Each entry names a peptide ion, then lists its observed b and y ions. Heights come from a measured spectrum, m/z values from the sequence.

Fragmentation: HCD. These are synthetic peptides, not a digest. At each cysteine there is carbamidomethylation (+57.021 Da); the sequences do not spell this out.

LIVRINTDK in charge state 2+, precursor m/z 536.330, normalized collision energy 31
(958.568, 1414) y8
(925.547, 10000) b8
(845.484, 6431) y7
(810.520, 1742) b7
(746.416, 1025) y6
(709.472, 2104) b6
(595.429, 607) b5
(590.314, 599) y5
(482.345, 1384) b4
(479.788, 1871) y8^2+
(477.230, 697) y4
(423.246, 872) y7^2+
(363.187, 1166) y3
(326.244, 115) b3
(262.140, 2324) y2
(227.175, 2908) b2
(147.113, 5249) y1

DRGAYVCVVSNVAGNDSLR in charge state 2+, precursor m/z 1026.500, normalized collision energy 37
(1780.865, 3162) y17
(1677.765, 3367) b16
(1652.806, 1804) y15
(1562.738, 2017) b15
(1489.743, 1874) y14
(1390.674, 2900) y13
(1230.644, 2595) y12
(1221.568, 2529) b11
(1131.575, 3877) y11
(1032.507, 4407) y10
(1020.493, 1816) b9
(968.987, 7061) y18^2+
(921.425, 1653) b8
(375.235, 10000) y3
(175.119, 8198) y1

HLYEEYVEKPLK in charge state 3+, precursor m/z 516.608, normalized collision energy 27
(1297.667, 33) y10
(1191.568, 166) b9
(1134.604, 279) y9
(1063.473, 924) b8
(1005.562, 477) y8
(934.430, 1110) b7
(876.519, 1456) y7
(835.362, 5923) b6
(713.456, 5225) y6
(705.879, 2278) y11^2+
(701.356, 1737) b11^2+
(672.299, 10000) b5
(649.337, 4309) y10^2+
(644.814, 661) b10^2+
(614.387, 8857) y5
(567.806, 588) y9^2+
(543.256, 3894) b4
(532.240, 52) b8^2+
(503.284, 996) y8^2+
(485.345, 2964) y4
(467.719, 300) b7^2+
(438.763, 4661) y7^2+
(418.185, 524) b6^2+
(414.214, 1560) b3
(357.250, 6060) y3
(336.653, 555) b5^2+
(307.697, 687) y5^2+
(272.132, 166) b4^2+
(260.197, 410) y2
(251.150, 6021) b2
(243.176, 664) y4^2+
(147.113, 3420) y1

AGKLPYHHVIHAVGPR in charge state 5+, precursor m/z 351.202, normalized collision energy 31
(1003.547, 91) b9
(985.569, 1038) y9
(848.510, 1907) y8
(767.420, 393) b7
(749.442, 3054) y7
(691.876, 652) y12^2+
(643.349, 924) y11^2+
(636.358, 3206) y6
(630.361, 125) b6
(627.349, 290) b11^2+
(561.818, 2617) y10^2+
(558.819, 897) b10^2+
(502.277, 1332) b9^2+
(499.299, 7881) y5
(493.288, 4275) y9^2+
(461.586, 3411) y12^3+
(452.743, 1075) b8^2+
(429.235, 1177) y11^3+
(428.262, 6958) y4
(424.759, 591) y8^2+
(418.568, 232) b11^3+
(375.224, 1802) y7^2+
(374.881, 1943) y10^3+
(370.245, 2341) b4
(329.195, 10000) y9^3+
(329.193, 10000) y3
(318.682, 4053) y6^2+
(272.172, 2346) y2
(257.161, 757) b3
(214.634, 223) y4^2+
(175.119, 3140) y1
(165.100, 121) y3^2+
(136.589, 269) y2^2+
(129.066, 210) b2

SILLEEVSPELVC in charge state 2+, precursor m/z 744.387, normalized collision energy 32
(1210.656, 197) b11
(1097.573, 461) b10
(968.530, 103) b9
(871.477, 695) b8
(784.445, 639) b7
(704.328, 782) y6
(685.377, 867) b6
(617.296, 1105) y5
(556.334, 650) b5
(427.292, 607) b4
(391.201, 179) y3
(314.207, 2061) b3
(278.117, 2576) y2
(201.123, 1262) b2
(179.048, 10000) y1

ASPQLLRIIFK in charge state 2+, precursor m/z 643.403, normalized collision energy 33
(1139.693, 604) b10
(1127.730, 1115) y9
(1030.677, 1012) y8
(992.625, 1411) b9
(902.619, 2035) y7
(879.541, 717) b8
(789.535, 1166) y6
(766.457, 503) b7
(676.450, 569) y5
(610.356, 70) b6
(607.885, 1266) y10^2+
(570.350, 42) b10^2+
(564.369, 10000) y9^2+
(520.349, 175) y4
(515.842, 380) y8^2+
(497.272, 136) b5
(496.816, 45) b9^2+
(451.813, 46) y7^2+
(440.274, 140) b8^2+
(407.265, 301) y3
(395.271, 40) y6^2+
(384.188, 207) b4
(383.732, 423) b7^2+
(294.181, 2303) y2
(159.076, 445) b2
(147.113, 1378) y1

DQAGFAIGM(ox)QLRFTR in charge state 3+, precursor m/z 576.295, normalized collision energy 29
(742.396, 10000) y13^2+
(706.877, 7549) y12^2+
(678.366, 2507) y11^2+
(604.832, 4573) y10^2+
(569.313, 2386) y9^2+
(512.771, 1896) y8^2+
(423.235, 131) y3
(372.151, 552) b4
(315.130, 1149) b3
(244.093, 6592) b2
(175.119, 744) y1